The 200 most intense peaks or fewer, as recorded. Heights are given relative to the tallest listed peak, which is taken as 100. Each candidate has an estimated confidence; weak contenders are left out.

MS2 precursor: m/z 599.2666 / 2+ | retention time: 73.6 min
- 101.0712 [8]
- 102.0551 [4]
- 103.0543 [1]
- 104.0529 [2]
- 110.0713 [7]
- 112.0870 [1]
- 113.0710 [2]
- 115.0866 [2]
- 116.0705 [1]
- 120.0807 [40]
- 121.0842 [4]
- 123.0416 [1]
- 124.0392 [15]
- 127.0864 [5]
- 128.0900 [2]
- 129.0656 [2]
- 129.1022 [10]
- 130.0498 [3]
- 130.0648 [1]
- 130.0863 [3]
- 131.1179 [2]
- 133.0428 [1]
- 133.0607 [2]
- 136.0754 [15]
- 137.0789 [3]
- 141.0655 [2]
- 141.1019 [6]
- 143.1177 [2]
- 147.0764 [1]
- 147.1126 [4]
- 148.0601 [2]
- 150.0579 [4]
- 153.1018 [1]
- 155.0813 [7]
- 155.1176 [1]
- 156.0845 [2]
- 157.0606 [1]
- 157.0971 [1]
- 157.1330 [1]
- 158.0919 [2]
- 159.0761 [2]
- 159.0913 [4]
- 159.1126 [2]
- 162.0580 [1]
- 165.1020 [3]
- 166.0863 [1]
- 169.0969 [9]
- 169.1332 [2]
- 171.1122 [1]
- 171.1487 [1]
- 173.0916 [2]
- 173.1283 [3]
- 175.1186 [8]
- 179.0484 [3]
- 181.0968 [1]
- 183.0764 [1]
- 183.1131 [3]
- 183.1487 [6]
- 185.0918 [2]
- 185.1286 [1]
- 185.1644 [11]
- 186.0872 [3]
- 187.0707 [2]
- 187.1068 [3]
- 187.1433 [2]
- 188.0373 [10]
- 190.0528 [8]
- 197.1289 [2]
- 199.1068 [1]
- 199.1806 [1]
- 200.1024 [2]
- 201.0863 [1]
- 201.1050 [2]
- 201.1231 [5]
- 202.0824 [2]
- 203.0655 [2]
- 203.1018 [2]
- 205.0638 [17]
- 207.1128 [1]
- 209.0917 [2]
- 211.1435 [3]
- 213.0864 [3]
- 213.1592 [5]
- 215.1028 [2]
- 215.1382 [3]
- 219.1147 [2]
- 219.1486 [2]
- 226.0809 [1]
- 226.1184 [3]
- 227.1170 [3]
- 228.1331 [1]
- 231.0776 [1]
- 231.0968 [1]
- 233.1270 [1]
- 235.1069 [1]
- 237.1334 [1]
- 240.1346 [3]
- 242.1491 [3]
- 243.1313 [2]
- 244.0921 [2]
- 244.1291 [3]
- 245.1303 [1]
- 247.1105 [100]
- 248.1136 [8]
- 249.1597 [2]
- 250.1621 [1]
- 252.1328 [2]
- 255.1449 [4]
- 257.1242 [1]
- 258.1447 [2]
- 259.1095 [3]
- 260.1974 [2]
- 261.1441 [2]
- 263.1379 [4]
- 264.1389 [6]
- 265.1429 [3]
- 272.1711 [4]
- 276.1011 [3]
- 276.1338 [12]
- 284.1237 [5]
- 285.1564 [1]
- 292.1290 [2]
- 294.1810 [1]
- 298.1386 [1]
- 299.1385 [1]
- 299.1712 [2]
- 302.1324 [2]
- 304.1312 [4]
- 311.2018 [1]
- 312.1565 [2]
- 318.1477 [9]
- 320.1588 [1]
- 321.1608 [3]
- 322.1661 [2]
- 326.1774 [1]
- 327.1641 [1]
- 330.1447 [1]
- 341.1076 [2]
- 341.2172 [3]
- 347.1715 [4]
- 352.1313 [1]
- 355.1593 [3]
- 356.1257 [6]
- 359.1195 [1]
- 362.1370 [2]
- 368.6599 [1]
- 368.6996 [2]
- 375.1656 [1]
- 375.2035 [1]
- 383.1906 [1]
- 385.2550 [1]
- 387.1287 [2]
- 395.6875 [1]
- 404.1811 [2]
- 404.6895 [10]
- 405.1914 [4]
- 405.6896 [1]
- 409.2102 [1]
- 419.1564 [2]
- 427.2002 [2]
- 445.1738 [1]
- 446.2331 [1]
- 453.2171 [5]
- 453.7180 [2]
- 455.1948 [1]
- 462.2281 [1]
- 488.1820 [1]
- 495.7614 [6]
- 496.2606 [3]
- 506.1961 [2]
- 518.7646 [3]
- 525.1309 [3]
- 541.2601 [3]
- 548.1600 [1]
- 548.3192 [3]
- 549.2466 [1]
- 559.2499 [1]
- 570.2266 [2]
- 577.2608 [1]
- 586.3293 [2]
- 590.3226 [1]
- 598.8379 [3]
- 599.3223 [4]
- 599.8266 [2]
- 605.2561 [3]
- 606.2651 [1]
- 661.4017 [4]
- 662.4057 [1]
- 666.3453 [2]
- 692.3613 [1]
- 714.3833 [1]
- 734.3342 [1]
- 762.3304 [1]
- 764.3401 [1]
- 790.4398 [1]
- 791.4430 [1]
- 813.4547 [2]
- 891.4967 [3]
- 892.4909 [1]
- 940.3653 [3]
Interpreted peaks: 150.06 [y1 +M]; 247.11 [y2 +P]; 318.15 [y3 +A]; 205.06 [b2 +GM[+15.9949]]; 304.13 [b3 +V]; 419.16 [b4 +D]; 605.26 [b6 +SV]; 141.07 [b2-CH4SO]; 240.13 [b3-CH4SO]; 355.16 [b4-CH4SO]; 488.18 [b5-H2O]; 541.26 [b6-CH4SO]; 276.13 [a3]; 577.26 [a6]; 284.12 [int. VDS-H2O]; 302.13 [int. VDS]; 347.17 [int. FQA]; 362.14 [int. M[+15.9949]VD]; 375.20 [int. VFQ]; 101.07 [immonium Q]; 104.05 [immonium M]; 120.08 [immonium F]; 121.08 [immonium F 13C]; 248.11 [y2 13C]; 606.27 [b6 13C]
Possible sequences:
- GM[+15.9949]VDSVFQAPM: confident, 99%
Calculated monoisotopic mass: 1196.5206 Da; Precursor mass error: -1.6 ppm; Explained intensity: 35%; Bond coverage: 7 of 10; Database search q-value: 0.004; Neutral mass: 1196.519 Da

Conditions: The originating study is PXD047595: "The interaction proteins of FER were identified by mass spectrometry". Sample from Arabidopsis thaliana. The sample: genotype: FER-GFP transgenic; treatment: FER-GFP pull-down. Peptides were produced with trypsin as the protease. Spectra from Q Exactive Plus, fragmentation method HCD.